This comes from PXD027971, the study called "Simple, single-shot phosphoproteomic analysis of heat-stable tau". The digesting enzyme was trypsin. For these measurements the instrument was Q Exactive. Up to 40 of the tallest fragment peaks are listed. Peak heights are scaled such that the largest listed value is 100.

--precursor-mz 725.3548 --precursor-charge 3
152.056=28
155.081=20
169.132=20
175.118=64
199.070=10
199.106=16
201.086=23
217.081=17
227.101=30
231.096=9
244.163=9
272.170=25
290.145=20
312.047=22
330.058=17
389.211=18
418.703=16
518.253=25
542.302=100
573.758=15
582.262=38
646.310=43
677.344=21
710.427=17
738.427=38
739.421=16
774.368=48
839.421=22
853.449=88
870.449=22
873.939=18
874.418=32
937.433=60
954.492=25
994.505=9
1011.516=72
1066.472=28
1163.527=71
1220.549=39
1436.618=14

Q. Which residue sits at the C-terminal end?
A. R = arginine.

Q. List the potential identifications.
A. RLASGGPVDTGPEYQQEVDR
Match confidence: very strong
Could also be: -

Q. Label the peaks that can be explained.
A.
155.08,internal GP
175.12,y1
199.07,internal DT-H2O
199.11,internal PE-CO
217.08,internal DT
227.10,internal PE
290.15,y2
389.21,y3
518.25,y4
542.30,b6
573.76,y9-NH3++
582.26,y9++
646.31,y5
710.43,a8
738.43,b8
774.37,y6
853.45,b9
937.43,y7
954.49,b10
1011.52,b11
1066.47,y8
1163.53,y9
1220.55,y10
1436.62,y12

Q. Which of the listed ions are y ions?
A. y1, y2, y3, y4, y5, y6, y7, y8, y9, y10 and y12.